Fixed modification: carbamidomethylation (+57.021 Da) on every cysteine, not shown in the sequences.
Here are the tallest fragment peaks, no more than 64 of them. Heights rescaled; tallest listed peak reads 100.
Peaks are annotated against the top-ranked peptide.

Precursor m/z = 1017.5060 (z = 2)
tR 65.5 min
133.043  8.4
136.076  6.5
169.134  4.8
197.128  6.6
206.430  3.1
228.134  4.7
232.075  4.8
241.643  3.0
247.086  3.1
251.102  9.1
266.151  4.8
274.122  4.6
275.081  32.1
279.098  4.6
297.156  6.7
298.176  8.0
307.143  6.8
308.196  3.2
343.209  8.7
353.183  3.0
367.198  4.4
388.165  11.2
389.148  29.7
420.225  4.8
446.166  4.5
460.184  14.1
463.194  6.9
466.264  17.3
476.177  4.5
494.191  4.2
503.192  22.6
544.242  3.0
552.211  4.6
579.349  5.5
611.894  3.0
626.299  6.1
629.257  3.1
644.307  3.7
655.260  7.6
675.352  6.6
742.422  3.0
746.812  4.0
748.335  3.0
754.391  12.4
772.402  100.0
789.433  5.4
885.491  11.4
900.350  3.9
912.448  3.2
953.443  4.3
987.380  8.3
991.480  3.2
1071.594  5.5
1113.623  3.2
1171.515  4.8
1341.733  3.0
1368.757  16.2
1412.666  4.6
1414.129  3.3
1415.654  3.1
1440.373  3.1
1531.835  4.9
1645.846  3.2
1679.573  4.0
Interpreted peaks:
m/z 307.14: y2
m/z 420.23: y3
m/z 675.35: y6
m/z 772.40: y7
m/z 885.49: y8
m/z 1071.59: y10
m/z 1368.76: y13
m/z 1531.84: y14
m/z 275.08: b2
m/z 388.17: b3
m/z 503.19: b4
m/z 754.39: y7-H2O
m/z 247.09: a2
m/z 169.13: internal-PV-CO
m/z 197.13: internal-PV
m/z 251.10: internal-DY-CO
m/z 266.15: internal-PPA
m/z 274.12: internal-CL
m/z 279.10: internal-DY
m/z 298.18: internal-PVT
m/z 308.20: internal-LPP
m/z 353.18: internal-PPAS
m/z 389.15: internal-CLD
m/z 466.26: internal-PPASL
m/z 552.21: internal-CLDY
m/z 626.30: internal-PPASLC
m/z 133.04: imm C(cam)
m/z 136.08: imm Y
Interpretation: (carb)-ACLDYPVTSVLPPASLCK
Reliability: confident
Chemical formula: C89H144N22O28S2 | Calculated monoisotopic mass: 2032.9962 Da | Mass error: +0.6 ppm | Explained intensity: 68% | Bond coverage: 10 of 17 | Organism: Homo sapiens | Order not fixed by the main ion series: A1-C2, P6-T8, S9-V10, P13-S15, C17-K18

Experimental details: Taxon: Homo sapiens. Conditions of this sample: clinical group: histologically normal; time: adult; material: monocytes; extract: basic reversed-phase peptide fractionation; method: basic reversed-phase fractionation, LTQ Orbitrap Elite; fraction: 17. Cleaved with trypsin. Fragment ions were generated by HCD.